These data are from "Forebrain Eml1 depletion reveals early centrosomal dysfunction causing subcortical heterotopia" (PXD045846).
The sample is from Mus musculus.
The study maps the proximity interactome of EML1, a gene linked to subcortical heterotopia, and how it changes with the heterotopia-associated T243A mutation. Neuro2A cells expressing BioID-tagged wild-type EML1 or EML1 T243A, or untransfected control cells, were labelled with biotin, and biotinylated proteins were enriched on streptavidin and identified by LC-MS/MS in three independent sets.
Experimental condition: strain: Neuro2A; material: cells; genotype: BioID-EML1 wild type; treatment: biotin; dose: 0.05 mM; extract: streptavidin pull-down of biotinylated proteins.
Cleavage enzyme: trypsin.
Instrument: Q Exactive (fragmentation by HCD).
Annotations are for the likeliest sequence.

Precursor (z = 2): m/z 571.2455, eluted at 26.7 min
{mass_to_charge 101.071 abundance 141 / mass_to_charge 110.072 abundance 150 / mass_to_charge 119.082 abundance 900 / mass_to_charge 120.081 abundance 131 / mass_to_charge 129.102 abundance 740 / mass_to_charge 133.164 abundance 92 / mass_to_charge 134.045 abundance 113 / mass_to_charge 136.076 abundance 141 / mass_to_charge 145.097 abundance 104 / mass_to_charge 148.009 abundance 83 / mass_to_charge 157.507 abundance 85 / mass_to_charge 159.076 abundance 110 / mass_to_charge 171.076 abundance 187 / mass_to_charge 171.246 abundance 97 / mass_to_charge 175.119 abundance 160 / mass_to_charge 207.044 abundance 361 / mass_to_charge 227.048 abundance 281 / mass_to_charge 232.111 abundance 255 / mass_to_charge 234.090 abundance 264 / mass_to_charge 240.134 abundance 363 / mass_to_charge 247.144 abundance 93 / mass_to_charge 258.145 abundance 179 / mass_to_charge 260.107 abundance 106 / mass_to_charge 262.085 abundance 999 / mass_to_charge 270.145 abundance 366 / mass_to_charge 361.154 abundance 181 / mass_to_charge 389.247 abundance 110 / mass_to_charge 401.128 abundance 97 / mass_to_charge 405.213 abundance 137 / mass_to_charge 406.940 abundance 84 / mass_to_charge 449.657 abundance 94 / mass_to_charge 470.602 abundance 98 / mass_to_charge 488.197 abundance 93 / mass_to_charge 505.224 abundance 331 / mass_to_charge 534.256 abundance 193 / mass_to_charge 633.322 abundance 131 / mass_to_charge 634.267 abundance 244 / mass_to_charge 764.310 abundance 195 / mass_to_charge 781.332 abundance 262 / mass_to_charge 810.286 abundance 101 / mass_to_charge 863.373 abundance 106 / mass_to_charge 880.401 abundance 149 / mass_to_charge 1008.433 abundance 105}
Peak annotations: 134.045 y1; 505.224 y4; 634.267 y5; 781.332 y6; 880.401 y7; 262.085 b2; 361.154 b3; 1008.433 b8; 488.197 y4-17; 764.310 y6-17; 863.373 y7-17; 234.090 a2; 405.213 internal FEK; 534.256 internal FEKE; 120.081 immonium F
Match: TC(+57.02)VFEKEND, probability 0.99
Modifications: carbamidomethylation on C2
Molecular formula: C47H72N12O19S
Monoisotopic mass: 1140.4757 Da
Bonds covered: 5 of 8
Neutral mass: 1140.476 Da
Specificity: one end was not made by the enzyme